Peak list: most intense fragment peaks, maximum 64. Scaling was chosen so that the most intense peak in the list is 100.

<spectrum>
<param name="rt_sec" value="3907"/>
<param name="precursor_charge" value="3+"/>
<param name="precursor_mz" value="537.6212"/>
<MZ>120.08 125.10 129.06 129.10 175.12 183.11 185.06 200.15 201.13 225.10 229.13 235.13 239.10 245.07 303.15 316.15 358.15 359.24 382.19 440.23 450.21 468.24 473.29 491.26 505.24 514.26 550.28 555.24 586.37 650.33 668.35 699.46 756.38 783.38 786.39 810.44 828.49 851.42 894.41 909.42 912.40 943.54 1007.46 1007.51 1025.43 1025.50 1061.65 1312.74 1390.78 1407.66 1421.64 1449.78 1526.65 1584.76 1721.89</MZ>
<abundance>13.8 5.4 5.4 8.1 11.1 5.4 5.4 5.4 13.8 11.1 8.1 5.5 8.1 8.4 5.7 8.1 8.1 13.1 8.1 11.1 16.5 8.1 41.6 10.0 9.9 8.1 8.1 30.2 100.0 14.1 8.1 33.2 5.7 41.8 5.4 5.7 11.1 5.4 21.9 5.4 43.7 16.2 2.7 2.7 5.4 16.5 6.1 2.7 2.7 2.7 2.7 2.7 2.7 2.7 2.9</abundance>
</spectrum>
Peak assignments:
* 586.37 = y5
* 912.40 = b9
* 783.38 = b8
* 473.29 = y4
* 699.46 = y6
* 555.24 = b6
* 894.41 = b9-18
* 450.21 = b5-18
* 1025.50 = b10
* 943.54 = y8
* 650.33 = b7-18
* 359.24 = y3
* 175.12 = y1
* 225.10 = b2
* 828.49 = y7
* 229.13 = y2-17
* 316.15 = internal-SLD
* 668.35 = b7
* 1312.74 = y12-17
Matches:
1) HSGSVSLDEIINIAR (0.99)
Precursor error: -0.4 ppm; Bond coverage: 9 of 14; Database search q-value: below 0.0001; Source protein: Large ribosomal subunit protein uL11 (rpl12, A0A8C1TJR6); Protein positions: 107-121; Protein's organism: Cyprinus carpio

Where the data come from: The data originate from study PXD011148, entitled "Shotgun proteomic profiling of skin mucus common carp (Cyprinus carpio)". The origin of the sample is Cyprinus carpio. The study examines how common carp skin mucus proteins change after exposure to the ciliate parasite Ichthyophthirius multifiliis. Fish were exposed by cohabitation with naturally infected gourami, and their skin mucus was sampled at 1 and 9 days post-exposure, alongside non-exposed controls (3 fish per group). Conditions of this sample: material: skin mucus; treatment: non-exposed control; group: non-exposed control. Peptides were produced with trypsin as the protease. Recorded on TripleTOF 5600.